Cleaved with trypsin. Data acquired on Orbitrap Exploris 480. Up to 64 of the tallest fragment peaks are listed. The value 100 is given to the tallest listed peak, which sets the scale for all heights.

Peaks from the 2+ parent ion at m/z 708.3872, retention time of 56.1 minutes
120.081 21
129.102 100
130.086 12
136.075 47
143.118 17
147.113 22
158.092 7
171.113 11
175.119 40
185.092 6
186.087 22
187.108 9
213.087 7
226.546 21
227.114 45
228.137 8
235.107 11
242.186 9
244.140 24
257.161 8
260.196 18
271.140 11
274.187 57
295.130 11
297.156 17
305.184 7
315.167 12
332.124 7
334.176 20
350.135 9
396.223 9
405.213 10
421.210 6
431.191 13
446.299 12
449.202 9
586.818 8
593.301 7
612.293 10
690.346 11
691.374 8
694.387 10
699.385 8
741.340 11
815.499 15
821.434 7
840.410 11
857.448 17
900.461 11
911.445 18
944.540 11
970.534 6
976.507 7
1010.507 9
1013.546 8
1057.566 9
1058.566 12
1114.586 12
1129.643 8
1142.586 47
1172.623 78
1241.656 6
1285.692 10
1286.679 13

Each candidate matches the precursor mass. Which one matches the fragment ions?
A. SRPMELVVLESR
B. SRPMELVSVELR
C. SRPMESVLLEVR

Chosen: C (SRPMESVLLEVR). For the b and y ions, the match counts are 7 for A, 8 for B and 11 for C.

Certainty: 0.99
Peak labels: 158.09 y1-17, 175.12 y1, 227.11 b2-17, 244.14 b2, 257.16 y2-17, 274.19 y2, 586.82 y10(2+), 699.39 precursor-18(2+), 815.50 y7, 900.46 b8, 944.54 y8, 1013.55 b9, 1057.57 y9-18, 1058.57 y9-18 iso1, 1114.59 a10, 1142.59 b10, 1172.62 y10, 1241.66 b11